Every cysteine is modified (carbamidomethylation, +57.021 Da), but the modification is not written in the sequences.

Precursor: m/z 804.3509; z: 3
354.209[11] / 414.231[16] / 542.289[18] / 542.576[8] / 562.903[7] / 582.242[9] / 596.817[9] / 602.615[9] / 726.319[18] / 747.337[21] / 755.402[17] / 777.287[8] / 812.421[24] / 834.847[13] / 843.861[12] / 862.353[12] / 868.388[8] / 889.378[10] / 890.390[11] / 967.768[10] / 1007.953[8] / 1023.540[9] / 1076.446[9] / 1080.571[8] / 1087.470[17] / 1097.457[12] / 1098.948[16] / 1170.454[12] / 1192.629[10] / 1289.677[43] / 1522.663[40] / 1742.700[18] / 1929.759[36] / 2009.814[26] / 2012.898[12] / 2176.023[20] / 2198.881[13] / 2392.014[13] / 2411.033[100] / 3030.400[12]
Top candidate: THCIDVYPQKCFDEDVNDR
Assignment confidence: probable
Elemental formula: C101H151N29O36S2; Calculated monoisotopic mass: 2410.0318 Da; Share of listed intensity explained: 35%; Backbone bonds with an ion: 5 of 18; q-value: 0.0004; Source protein: Septin-9 (Septin12, A0A2R8VJU7); Protein positions: 215-233; Protein's organism: Mus musculus; Observed mass: 2410.031 Da; Order taken from the database: T1-C3, I4-V6, P8-F12, E14-R19
Fragment annotation: 747.337: y6, 862.353: y7, 1522.663: y12, 2012.898: y16, 726.319: b6, 889.378: b7, 834.847: y13-NH3(2+), 1097.457: b9-NH3, 2411.033: precursor

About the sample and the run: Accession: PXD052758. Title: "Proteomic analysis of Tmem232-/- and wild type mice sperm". Organism(s): Mus musculus. Sample conditions: material: sperm from caudal epididymis; time: 8 weeks old; multiplexed genotypes: Tmem232 knockout and wild type. The peptides result from digestion with trypsin. Mass spectrometer used: timsTOF Pro. Processing: isotope clusters collapsed and converted to charge 1; other peaks left as measured.